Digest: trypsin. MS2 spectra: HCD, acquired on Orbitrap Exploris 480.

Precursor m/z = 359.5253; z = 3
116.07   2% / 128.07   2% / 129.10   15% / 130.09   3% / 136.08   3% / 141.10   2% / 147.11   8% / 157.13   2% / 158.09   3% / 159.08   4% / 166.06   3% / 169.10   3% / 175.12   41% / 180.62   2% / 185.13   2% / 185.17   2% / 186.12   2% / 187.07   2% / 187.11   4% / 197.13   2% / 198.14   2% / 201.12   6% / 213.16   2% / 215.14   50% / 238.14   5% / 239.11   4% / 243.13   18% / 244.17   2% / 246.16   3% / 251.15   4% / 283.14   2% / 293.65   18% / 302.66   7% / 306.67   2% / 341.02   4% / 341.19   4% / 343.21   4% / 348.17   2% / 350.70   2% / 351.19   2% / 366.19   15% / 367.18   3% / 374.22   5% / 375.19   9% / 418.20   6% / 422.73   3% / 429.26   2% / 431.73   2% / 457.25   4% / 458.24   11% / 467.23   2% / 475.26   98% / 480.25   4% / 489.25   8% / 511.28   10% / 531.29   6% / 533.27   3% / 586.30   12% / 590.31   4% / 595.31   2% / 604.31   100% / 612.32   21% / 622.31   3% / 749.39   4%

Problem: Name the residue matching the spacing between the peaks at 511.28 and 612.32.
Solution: Spacing 101.04 -> threonine (T), residue mass 101.05.

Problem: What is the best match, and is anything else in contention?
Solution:
1) VDLHTHQAR	0.99

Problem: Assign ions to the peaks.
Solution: 158.09 y1-NH3, 175.12 y1, 187.11 a2, 246.16 y2, 306.67 y5 2+, 366.19 y6-H2O 2+, 374.22 y3, 375.19 y6 2+, 422.73 y7-H2O 2+, 431.73 y7 2+, 467.23 int. DLHT, 480.25 y8-H2O 2+, 489.25 y8 2+, 511.28 y4, 612.32 y5, 749.39 y6